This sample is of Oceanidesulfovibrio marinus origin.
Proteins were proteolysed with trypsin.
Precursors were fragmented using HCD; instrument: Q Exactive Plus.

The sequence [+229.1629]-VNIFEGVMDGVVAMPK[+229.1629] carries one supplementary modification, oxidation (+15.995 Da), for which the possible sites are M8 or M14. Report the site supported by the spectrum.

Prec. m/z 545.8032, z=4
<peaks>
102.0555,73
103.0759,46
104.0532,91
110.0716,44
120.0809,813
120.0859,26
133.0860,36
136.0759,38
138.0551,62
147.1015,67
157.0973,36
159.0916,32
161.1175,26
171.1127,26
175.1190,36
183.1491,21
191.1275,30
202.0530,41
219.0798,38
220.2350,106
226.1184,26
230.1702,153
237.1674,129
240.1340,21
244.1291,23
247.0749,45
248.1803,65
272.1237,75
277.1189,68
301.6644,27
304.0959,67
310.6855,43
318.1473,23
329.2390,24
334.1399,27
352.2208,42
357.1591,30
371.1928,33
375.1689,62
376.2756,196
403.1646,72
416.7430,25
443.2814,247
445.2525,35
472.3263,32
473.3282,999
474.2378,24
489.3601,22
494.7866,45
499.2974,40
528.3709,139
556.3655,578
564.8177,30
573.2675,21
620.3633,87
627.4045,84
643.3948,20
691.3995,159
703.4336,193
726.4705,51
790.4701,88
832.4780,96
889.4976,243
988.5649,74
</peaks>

The modified residue is M14: [+229.1629]-VNIFEGVMDGVVAM[+15.9949]PK[+229.1629]. The evidence from y3 at 620.3633, y4 at 691.3995 and y5 at 790.4701 fits M14 and not M8.

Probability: 99%
Peak annotations: y2 at 473.33 | immonium F at 120.08 | b3 at 556.37 | b2 at 443.28 | b6 at 889.50 | y1 at 376.28 | b4 at 703.43 | y4 at 691.40 | tag ion at 230.17 | a3 at 528.37 | y2^2+ at 237.17 | b5 at 832.48 | immonium M at 104.05 | y5 at 790.47 | y3 at 620.36 | y4-CH4SO at 627.40 | int. DGV at 272.12 | b7 at 988.56 | immonium E at 102.06 | int. GVMD at 403.16 | int. FE at 277.12 | int. MDG at 304.10 | y5-CH4SO at 726.47 | int. MD at 247.07 | y3^2+ at 310.69 | int. AM[+15.9949] at 219.08 | int. GV at 157.10 | int. DGVV at 371.19 | int. FEG at 334.14 | int. VA at 171.11 | b1 at 329.24 | int. VAM[+15.9949] at 318.15